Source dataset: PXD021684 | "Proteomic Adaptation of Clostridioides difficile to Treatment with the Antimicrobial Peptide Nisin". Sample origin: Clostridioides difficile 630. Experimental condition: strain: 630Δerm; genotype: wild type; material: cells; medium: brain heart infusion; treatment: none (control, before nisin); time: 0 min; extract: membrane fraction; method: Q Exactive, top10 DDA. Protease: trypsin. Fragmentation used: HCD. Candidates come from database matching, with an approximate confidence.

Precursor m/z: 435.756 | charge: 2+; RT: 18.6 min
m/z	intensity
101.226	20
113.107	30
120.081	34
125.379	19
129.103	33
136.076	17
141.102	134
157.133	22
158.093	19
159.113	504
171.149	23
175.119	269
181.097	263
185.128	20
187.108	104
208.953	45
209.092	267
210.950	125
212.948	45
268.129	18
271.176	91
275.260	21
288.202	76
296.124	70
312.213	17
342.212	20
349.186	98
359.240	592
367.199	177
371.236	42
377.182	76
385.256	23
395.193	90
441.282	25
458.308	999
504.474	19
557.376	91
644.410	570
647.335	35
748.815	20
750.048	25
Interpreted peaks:
175.119: y1 +R
288.202: y2 +I
359.240: y3 +A
458.308: y4 +V
557.376: y5 +V
644.410: y6 +S
371.236: y7++ +P
158.093: y1-NH3
271.176: y2-NH3
342.212: y3-NH3
441.282: y4-NH3
209.092: b2-H2O
296.124: b3-H2O
395.193: b4-H2O
157.133: int AI-CO
159.113: int SV-CO
185.128: int AI
187.108: int SV
Best hit: EPSVVAIR (very high)
Mods: none
Chemical formula: C38H67N11O12
Calculated monoisotopic mass: 869.4971 Da